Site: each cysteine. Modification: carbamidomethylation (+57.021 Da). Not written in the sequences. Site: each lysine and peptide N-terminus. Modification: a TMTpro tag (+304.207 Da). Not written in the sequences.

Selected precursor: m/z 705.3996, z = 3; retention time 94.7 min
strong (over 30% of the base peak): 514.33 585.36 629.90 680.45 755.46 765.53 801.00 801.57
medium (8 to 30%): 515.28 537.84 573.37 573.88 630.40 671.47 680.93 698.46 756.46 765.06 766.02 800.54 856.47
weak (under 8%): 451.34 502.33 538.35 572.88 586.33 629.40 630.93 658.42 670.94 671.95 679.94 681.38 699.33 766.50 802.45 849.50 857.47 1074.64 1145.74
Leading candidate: ELQSQIAAITGIAPGGQR, 90%
Matched intensity: 72%; Observed mass: 2113.177 Da
Fragment annotation:
801.00 b13²⁺
514.33 y5
765.53 b12²⁺
629.90 b9²⁺
680.45 b10²⁺ or y7-H2O
585.36 y6
755.46 y8
573.37 b8²⁺
515.28 y5 isotope
856.47 y9
698.46 y7
756.46 y8 isotope
537.84 b7²⁺
671.47 b10-H2O²⁺
586.33 y6 isotope
1145.74 b8
699.33 y7 isotope
1074.64 b7
658.42 b3-NH3
857.47 y9 isotope
849.50 b14²⁺

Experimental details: The material is from Macaca mulatta. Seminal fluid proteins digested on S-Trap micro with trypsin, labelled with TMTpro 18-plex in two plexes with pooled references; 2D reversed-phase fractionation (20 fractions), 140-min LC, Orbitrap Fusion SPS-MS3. Digest: trypsin. MS instrument: Orbitrap Fusion. Expect fragment mass errors of up to 0.5 m/z.